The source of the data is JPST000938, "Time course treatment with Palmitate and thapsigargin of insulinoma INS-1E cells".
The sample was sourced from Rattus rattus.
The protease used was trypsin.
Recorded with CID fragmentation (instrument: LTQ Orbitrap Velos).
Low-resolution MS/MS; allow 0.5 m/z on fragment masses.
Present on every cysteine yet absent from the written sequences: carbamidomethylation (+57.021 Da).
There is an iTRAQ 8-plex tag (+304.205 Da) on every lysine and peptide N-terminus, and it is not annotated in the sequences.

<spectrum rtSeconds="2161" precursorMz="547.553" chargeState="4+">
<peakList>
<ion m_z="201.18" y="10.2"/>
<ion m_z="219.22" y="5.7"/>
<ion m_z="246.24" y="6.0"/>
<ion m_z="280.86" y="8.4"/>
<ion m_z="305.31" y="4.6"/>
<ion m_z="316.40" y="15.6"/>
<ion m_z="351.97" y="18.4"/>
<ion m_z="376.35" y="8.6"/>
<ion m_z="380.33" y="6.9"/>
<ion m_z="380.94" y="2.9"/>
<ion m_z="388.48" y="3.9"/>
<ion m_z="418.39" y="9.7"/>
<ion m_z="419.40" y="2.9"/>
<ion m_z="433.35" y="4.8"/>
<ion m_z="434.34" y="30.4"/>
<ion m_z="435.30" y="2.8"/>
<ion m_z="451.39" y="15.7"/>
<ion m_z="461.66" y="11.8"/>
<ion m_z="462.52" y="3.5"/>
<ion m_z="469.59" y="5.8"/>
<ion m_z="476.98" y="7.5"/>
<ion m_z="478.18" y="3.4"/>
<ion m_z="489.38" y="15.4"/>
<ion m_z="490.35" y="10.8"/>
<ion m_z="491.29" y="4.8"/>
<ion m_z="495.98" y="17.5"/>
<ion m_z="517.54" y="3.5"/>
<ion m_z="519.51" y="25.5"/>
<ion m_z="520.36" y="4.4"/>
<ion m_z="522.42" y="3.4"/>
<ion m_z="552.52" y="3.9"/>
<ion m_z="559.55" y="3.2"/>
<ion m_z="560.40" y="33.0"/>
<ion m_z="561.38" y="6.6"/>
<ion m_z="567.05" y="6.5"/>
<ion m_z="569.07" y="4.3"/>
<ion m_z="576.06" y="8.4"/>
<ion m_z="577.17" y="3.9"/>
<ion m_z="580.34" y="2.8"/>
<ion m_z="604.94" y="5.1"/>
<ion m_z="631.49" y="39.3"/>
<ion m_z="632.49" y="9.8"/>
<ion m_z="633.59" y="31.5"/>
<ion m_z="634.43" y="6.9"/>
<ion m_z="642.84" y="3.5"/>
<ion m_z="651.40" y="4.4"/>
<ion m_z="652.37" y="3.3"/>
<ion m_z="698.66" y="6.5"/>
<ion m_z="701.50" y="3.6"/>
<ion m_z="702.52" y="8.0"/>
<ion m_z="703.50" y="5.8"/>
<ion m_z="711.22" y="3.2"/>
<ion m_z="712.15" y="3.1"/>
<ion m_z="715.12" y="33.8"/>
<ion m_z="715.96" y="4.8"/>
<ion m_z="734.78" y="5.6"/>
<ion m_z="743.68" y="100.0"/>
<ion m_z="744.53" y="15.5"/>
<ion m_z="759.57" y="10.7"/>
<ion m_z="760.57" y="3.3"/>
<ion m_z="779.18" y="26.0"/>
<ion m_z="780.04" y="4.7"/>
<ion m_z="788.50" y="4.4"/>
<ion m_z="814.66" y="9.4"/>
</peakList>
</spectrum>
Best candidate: ALAAAGYDVEKNNSR (confidence 99%)
PTMs: only the fixed ones | Calculated monoisotopic mass: 2186.1905 Da | Intensity explained: 64% | Bonds covered: 7 of 14 | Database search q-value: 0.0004 | Precursor neutral mass: 2186.183 Da | Residues whose order the peaks leave open: A1-L2, Y7-D8, V9-K11, N12-R15
Peak annotations: b3++ = 280.86, b4++ = 316.40, b5++ = 351.97, b1 or y3 = 376.35, b2 = 489.38, y4 = 490.35, y4 M+1 = 491.29, y10+++ = 495.98, b8++ = 519.51, b3 = 560.40, b3 M+1 = 561.38, y7++ = 576.06, b4 = 631.49, b4 M+1 = 632.49, y8++ or b10++ = 633.59, b5 = 702.52, y9++ = 715.12, y10++ = 743.68, b6 = 759.57, b6 M+1 = 760.57, y11++ = 779.18, y12++ = 814.66